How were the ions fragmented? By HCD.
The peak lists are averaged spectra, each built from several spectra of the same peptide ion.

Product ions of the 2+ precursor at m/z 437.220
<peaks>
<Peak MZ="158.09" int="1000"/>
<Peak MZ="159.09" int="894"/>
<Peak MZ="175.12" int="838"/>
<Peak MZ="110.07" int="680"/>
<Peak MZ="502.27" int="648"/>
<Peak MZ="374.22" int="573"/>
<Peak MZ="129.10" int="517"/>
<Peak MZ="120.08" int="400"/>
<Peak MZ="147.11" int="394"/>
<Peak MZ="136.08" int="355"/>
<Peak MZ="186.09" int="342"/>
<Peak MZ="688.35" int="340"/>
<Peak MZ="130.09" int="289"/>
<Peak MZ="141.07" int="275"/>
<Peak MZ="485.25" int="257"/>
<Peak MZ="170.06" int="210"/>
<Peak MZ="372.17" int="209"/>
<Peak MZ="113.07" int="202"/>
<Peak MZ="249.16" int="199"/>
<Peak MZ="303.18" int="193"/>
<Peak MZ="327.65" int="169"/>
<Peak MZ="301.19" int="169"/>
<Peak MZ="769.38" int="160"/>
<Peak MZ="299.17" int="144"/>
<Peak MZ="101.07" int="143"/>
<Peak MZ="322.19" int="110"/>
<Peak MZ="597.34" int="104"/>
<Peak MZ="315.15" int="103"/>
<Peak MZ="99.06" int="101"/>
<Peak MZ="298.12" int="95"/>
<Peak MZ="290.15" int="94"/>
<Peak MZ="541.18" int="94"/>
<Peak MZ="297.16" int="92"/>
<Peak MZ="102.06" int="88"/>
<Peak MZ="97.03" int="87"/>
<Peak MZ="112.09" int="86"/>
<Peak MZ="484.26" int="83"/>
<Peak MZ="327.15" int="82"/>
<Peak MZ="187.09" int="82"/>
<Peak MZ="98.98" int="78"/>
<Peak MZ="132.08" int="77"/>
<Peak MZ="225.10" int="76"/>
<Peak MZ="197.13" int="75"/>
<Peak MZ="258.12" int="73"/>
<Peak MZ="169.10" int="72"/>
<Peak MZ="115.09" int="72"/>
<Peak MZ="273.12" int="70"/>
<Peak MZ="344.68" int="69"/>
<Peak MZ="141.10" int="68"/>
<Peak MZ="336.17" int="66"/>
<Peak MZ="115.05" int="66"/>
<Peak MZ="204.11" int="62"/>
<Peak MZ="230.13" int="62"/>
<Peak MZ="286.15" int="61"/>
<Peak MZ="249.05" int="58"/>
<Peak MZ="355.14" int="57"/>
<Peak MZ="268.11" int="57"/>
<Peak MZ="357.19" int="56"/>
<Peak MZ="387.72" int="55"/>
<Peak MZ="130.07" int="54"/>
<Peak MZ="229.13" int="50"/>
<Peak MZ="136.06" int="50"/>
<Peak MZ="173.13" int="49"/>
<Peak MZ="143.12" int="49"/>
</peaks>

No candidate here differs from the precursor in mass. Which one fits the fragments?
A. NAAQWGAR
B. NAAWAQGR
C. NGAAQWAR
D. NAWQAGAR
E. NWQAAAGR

NAWQAGAR (D).

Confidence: 99%
Fragment assignments: {"175.12": "y(1)", "303.18": "y(3)", "374.22": "y(4)", "502.27": "y(5)", "688.35": "y(6)", "344.68": "y(6)^2", "186.09": "b(2)", "372.17": "b(3)", "229.13": "y(2)-NH3", "286.15": "y(3)-NH3", "357.19": "y(4)-NH3", "485.25": "y(5)-NH3", "336.17": "y(6)-NH3^2", "355.14": "b(3)-NH3", "158.09": "a(2)", "230.13": "internal-AW-CO", "258.12": "internal-AW", "315.15": "internal-WQ", "101.07": "Q immonium", "112.09": "R-NH3 immonium", "159.09": "W immonium"}